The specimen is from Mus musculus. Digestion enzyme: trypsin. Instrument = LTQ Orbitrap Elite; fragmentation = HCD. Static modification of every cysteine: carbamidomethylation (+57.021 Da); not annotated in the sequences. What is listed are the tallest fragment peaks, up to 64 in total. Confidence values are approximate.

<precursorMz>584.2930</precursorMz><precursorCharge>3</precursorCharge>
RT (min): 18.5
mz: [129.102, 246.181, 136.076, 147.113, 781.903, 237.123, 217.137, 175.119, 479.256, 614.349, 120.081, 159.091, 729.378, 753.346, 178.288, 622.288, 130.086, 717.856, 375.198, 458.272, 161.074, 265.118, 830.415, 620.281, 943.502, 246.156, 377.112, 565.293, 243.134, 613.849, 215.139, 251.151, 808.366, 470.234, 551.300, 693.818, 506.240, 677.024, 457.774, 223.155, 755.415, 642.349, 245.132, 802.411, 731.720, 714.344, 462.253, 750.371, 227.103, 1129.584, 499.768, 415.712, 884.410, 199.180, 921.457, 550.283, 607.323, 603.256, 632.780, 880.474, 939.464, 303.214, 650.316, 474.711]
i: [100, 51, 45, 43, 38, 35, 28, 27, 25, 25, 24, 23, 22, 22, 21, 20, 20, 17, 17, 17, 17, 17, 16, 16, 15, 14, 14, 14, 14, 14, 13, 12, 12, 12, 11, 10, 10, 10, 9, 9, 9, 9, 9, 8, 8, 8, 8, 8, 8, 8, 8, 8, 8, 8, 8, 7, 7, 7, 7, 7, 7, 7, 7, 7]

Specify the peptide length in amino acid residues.
It has 14 residues.

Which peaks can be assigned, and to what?
ion	m/z
y1 +K	147.11
y2 +V	246.18
y4 +TD	462.25
y5 +C	622.29
y6 +W	808.37
y7 +L	921.46
y11^2	717.86
y12^2 +K	781.90
b7	830.42
b7^2	415.71
b8 +L	943.50
b9 +W	1129.58
b9^2	565.29
b12^2 +CTD	753.35
y1-H2O	129.10
y1-NH3	130.09
a2	161.07
internal-CTD	377.11
imm(W)	159.09

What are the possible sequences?
GMKDRLELWCTDVK
Match confidence: 99%
Alternatives: none in contention

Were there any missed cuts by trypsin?
Cleavage was missed after K3 and R5, for a total of 2.

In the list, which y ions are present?
y1, y2, y4, y5, y6, y7, y11 and y12.